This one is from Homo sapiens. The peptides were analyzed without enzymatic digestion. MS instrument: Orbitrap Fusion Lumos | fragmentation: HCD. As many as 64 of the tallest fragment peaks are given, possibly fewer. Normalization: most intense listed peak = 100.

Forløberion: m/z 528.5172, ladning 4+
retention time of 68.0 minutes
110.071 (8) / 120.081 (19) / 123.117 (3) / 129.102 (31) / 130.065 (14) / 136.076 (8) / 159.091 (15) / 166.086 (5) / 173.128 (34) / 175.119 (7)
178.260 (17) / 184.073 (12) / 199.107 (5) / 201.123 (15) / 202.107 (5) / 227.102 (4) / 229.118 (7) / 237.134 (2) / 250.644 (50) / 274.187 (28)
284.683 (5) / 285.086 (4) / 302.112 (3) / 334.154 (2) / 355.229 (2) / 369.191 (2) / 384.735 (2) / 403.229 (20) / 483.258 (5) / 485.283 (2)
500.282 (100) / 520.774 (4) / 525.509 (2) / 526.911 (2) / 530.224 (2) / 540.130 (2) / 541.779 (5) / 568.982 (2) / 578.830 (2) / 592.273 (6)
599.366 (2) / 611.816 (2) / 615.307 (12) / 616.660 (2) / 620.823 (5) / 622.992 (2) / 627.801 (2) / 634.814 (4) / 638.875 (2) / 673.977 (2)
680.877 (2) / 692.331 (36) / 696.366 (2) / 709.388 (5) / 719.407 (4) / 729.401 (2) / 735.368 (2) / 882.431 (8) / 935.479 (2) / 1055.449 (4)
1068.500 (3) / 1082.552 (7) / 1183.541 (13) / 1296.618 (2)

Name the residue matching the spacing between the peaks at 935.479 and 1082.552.
Spacing 147.073 -> phenylalanine (F), residue mass 147.068.

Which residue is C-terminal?
Arginine, i.e. R.

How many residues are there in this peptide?
Residues: 17.

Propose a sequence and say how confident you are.
TVKDKFSEFWDLDPEVR
Match probability: 99%

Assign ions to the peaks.
mz,ion
120.081,Imm-F
159.091,Imm-W
173.128,a2
175.119,y1
199.107,internal PE-28
201.123,b2
227.102,internal PE
229.118,internal DL
250.644,y4(2+)
274.187,y2
302.112,internal WD
334.154,internal FW
403.229,y3
483.258,y4-17
500.282,y4
530.224,internal WDLD
541.779,b9(2+)
615.307,y5
634.814,b10(2+)
692.331,b11(2+)
719.407,b6
935.479,b8
1082.552,b9

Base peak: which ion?
The peak at m/z 500.282 belongs to y4, i.e. the last 4 residues (PEVR), charge 1+.

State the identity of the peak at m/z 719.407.
m/z 719.407: b6, the first 6 residues (TVKDKF), charge 1+.

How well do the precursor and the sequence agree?
Taking 528.5166 as the calculated m/z, the error equals +1.2 ppm.